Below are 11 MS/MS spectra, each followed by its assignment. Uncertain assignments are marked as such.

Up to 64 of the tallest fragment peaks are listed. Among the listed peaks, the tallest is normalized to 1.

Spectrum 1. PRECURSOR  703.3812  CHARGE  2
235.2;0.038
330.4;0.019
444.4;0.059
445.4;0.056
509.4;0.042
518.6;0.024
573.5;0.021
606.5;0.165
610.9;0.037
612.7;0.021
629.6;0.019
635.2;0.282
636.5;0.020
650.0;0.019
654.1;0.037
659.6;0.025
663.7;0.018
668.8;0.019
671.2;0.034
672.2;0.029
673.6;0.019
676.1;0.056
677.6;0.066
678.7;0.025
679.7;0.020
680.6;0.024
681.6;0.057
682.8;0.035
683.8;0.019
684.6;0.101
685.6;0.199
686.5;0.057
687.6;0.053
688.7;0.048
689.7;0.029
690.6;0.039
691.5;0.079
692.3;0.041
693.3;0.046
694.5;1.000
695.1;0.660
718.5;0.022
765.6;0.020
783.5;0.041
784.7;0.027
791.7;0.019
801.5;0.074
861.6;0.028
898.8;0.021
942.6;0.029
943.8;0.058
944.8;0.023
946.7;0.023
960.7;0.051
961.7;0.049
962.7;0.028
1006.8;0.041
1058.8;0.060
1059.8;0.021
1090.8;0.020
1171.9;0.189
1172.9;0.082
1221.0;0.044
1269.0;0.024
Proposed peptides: unknown

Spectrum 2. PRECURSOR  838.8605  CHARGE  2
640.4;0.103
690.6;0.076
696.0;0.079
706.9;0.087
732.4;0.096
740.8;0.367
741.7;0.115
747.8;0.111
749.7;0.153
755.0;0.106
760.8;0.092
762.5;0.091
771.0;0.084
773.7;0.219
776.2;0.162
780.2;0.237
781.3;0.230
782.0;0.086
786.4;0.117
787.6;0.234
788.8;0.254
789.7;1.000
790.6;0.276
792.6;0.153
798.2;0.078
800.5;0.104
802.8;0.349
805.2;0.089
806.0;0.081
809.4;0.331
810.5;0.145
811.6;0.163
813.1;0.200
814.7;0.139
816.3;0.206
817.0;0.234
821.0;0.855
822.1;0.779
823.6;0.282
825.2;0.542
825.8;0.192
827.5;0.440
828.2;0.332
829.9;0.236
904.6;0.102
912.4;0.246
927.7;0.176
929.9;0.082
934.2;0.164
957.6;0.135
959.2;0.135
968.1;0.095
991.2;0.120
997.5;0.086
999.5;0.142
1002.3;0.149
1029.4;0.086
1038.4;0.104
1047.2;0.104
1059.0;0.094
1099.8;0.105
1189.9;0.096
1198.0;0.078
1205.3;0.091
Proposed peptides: unidentified

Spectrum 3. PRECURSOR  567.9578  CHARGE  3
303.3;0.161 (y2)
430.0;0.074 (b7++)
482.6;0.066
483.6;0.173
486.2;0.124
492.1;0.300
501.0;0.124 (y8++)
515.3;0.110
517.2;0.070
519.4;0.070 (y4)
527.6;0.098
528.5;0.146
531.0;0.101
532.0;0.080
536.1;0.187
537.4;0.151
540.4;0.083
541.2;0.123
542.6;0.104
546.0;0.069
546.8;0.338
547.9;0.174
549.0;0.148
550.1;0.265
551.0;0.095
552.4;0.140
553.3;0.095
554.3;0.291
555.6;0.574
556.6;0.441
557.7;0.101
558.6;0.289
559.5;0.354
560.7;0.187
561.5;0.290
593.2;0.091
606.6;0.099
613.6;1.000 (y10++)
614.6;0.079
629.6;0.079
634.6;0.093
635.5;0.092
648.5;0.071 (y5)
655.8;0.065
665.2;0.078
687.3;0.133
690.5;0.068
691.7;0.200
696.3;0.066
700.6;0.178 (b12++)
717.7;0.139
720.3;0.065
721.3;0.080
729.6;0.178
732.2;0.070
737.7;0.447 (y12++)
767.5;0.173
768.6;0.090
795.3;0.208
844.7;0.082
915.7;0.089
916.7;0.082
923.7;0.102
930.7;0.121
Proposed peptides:
1. LDTM[Oxidation]PQRPVETDKR, 85%

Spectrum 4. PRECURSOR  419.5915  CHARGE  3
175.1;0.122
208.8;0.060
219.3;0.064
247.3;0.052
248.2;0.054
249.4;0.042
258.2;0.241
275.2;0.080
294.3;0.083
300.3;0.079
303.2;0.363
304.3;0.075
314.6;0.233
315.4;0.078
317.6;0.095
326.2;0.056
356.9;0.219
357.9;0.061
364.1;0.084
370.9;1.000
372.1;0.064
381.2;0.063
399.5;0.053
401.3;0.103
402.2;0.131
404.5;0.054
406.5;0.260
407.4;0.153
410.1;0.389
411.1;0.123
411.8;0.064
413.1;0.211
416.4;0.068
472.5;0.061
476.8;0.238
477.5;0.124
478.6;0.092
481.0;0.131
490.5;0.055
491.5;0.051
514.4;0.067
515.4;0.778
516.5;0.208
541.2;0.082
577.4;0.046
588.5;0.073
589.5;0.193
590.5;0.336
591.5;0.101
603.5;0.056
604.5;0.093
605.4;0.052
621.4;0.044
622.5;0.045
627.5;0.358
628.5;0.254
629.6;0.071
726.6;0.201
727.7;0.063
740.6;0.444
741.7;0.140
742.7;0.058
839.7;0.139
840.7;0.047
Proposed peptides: none found

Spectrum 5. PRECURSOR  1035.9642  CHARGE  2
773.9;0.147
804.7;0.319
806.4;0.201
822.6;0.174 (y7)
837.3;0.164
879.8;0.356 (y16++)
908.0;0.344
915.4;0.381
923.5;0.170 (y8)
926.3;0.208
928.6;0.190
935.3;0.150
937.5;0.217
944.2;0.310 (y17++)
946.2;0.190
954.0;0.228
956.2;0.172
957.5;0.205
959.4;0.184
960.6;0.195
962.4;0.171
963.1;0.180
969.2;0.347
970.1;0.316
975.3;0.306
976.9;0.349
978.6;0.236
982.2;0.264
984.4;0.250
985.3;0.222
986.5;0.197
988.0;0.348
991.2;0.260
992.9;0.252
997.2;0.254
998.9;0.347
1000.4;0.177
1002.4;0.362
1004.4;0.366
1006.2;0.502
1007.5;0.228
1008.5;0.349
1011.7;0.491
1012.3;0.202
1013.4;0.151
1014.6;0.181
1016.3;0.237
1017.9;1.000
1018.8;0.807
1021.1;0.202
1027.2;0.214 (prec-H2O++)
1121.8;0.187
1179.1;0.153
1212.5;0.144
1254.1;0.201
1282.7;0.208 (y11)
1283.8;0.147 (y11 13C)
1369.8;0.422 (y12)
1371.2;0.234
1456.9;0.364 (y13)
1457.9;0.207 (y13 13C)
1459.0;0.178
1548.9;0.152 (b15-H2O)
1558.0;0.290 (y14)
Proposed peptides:
1. ALEEATSSEETTESTKKDD, 80%

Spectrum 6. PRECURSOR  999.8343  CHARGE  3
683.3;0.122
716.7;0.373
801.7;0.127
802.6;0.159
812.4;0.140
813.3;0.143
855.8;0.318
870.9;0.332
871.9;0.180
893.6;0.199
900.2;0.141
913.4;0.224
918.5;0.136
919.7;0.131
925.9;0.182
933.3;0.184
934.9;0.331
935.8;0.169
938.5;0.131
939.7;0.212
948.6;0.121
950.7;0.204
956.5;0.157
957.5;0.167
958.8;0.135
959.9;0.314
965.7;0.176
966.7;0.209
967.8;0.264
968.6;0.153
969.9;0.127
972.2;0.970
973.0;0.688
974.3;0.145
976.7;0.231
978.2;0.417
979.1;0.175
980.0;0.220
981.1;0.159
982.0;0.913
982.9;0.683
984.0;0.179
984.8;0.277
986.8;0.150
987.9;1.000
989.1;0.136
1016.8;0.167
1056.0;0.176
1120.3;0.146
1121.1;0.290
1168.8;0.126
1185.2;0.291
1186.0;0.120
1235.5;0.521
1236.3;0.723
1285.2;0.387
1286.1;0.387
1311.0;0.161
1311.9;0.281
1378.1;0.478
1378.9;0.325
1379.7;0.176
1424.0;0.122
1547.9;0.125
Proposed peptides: no peptide assigned

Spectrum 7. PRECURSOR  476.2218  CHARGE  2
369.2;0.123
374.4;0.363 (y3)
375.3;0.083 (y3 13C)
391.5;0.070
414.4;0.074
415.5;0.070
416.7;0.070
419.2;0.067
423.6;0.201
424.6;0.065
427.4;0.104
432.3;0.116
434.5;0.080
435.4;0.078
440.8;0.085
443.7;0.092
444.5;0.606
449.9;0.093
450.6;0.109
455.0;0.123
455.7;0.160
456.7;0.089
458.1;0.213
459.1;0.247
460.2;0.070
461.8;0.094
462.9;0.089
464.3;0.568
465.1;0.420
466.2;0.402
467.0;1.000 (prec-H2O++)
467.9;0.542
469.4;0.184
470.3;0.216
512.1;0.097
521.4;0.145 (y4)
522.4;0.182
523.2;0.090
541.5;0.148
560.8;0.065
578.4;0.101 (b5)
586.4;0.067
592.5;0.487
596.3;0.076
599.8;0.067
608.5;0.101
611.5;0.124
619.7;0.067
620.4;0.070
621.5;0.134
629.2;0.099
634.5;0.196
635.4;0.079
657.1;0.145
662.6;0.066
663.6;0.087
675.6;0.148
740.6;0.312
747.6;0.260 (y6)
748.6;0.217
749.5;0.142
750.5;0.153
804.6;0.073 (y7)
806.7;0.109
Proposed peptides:
1. M[Oxidation]GPEFQAR, 30%

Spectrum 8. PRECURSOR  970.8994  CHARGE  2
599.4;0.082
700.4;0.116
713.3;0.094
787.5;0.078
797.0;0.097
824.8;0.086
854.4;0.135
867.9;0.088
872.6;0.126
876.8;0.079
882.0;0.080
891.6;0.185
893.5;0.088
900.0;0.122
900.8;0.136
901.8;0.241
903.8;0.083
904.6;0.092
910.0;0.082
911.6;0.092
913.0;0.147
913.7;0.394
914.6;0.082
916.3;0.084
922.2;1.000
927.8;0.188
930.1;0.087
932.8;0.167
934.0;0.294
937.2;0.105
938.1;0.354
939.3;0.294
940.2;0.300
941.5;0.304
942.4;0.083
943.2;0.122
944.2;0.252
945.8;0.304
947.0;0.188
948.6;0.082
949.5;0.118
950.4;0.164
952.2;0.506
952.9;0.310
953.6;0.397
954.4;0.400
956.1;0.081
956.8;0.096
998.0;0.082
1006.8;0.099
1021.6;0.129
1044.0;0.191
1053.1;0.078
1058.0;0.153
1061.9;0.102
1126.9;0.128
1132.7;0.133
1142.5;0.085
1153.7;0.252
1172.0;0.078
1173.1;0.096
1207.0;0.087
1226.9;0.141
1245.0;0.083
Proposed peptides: not identified

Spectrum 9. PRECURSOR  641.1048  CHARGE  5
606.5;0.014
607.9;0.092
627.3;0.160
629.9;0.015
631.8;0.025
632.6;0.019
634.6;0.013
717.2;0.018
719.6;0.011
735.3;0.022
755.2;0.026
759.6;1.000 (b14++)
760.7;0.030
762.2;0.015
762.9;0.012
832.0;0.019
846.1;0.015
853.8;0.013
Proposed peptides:
1. APPASEDIHENVEEEQSKVEVQHEVSER, 60%

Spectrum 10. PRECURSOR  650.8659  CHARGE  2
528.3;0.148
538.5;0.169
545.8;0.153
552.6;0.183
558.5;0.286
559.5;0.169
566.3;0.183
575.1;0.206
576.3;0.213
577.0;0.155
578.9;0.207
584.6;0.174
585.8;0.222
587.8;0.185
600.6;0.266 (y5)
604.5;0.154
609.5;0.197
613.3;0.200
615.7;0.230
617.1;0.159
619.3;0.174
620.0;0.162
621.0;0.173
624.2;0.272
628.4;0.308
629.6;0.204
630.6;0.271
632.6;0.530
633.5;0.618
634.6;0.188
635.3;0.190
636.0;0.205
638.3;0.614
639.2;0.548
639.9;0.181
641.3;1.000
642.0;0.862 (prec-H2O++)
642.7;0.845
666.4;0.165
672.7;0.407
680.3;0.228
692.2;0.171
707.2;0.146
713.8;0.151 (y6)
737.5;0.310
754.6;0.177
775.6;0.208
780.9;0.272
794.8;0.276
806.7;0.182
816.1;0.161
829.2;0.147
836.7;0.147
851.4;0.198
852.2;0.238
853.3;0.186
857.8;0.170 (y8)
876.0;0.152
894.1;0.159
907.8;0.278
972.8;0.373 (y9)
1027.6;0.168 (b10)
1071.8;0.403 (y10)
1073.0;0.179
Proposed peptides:
1. TQVDGSILNVVR, 35%

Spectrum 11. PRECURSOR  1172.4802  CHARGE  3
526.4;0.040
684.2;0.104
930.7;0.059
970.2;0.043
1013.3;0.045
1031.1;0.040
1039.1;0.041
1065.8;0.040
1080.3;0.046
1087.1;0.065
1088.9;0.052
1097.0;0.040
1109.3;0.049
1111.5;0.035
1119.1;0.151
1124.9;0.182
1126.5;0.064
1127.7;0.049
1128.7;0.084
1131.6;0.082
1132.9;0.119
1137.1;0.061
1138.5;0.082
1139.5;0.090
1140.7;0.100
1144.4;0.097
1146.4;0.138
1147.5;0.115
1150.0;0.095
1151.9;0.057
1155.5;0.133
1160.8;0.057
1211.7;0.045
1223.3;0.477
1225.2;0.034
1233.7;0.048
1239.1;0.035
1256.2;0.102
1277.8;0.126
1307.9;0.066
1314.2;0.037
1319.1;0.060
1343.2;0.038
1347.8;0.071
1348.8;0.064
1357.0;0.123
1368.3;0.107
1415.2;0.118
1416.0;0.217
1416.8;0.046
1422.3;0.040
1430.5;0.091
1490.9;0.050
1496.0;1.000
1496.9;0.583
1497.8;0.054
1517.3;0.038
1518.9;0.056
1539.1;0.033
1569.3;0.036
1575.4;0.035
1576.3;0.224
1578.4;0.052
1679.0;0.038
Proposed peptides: none found

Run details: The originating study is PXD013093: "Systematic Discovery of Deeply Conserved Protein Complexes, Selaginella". The sample comes from Selaginella moellendorffii. Digest: trypsin. The instrument was Orbitrap Fusion Lumos. Expect fragment mass errors of up to 0.5 m/z.